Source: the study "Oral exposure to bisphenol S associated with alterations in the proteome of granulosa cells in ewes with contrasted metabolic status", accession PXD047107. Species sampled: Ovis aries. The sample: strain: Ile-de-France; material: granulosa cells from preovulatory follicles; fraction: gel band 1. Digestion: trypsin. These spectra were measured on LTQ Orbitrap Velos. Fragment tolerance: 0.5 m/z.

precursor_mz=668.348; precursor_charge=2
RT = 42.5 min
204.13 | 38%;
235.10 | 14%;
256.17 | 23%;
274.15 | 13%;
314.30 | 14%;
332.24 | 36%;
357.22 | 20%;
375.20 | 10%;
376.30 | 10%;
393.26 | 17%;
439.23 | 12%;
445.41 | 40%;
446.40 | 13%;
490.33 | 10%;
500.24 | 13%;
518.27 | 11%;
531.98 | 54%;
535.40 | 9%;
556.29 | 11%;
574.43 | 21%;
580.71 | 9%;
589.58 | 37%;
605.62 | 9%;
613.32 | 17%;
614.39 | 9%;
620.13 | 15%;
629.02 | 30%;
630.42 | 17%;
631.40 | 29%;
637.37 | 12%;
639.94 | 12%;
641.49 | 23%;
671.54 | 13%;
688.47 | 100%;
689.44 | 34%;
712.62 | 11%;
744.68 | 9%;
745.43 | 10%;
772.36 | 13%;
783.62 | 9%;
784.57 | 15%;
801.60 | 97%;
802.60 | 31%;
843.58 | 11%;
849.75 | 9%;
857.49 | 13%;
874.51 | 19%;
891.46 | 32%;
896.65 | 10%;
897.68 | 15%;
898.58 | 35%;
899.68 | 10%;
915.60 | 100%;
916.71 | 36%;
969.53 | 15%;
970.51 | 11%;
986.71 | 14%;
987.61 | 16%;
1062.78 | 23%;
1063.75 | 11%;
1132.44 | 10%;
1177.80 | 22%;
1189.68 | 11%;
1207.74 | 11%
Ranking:
  GTDFNLNELKGK | 0.99
Mods: none
Share of listed intensity explained: 68%
Backbone bonds with an ion: 11 of 11
Neutral mass: 1334.681 Da
Stretches of unproven order: none
Fragment assignments:
y2+ 204.13
b3-H2O+ 256.17
b3+ 274.15
y3-H2O+ 314.30
y3+ 332.24
a4+ 393.26
y4+ 445.41
y4+ M+1 446.40
b5-NH3+ 518.27
y9++ 531.98
b5+ 535.40
y5+ 574.43
y10++ 589.58
b6-H2O+ 630.42
y11++ 639.94
y6+ 688.47
y6+ M+1 689.44
b7-NH3+ 745.43
y7-NH3+ 784.57
y7+ 801.60
y7+ M+1 802.60
b8-NH3+ 874.51
b8+ 891.46
y8-NH3+ 898.58
y8-NH3+ M+1 899.68
y8+ 915.60
y8+ M+1 916.71
y9+ 1062.78
y9+ M+1 1063.75
y10+ 1177.80
b11+ 1189.68